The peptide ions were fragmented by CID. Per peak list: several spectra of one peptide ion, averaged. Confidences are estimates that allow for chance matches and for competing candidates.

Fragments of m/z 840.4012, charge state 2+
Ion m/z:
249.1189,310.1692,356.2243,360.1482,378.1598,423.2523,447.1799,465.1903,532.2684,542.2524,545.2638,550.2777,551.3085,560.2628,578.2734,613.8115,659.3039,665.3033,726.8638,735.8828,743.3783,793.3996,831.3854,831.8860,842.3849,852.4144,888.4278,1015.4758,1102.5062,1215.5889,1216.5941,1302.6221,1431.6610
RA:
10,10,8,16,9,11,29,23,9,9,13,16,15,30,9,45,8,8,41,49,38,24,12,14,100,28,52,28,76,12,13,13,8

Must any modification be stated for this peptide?
No.

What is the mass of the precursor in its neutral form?
That works out to 1678.788 Da: (m/z − 1.00728) × 2.

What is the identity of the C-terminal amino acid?
The residue is lysine (K).

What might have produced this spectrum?
1. FTESISYDWQLYK (near certain, 99%)

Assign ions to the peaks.
310.1692 = y2 +YK, 423.2523 = y3 +L, 551.3085 = y4 +Q, 852.4144 = y6 +DW, 1015.4758 = y7 +Y, 1102.5062 = y8 +S, 1215.5889 = y9 +I, 1302.6221 = y10 +S, 1431.6610 = y11 +E, 249.1189 = b2 +FT, 378.1598 = b3 +E, 465.1903 = b4 +S, 578.2734 = b5 +I, 665.3033 = b6 +S, 360.1482 = b3-H2O, 447.1799 = b4-H2O, 560.2628 = b5-H2O, 550.2777 = a5, 831.3854 = p-H2O 2+, 831.8860 = p-NH3 2+, 1216.5941 = y9 iso1

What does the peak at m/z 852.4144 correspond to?
The peak at m/z 852.4144 comes from y6, that is, the last 6 residues (DWQLYK), charge 1+.

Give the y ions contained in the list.
y2, y3, y4, y6, y7, y8, y9, y10 and y11.

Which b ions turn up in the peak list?
b2, b3, b4, b5 and b6.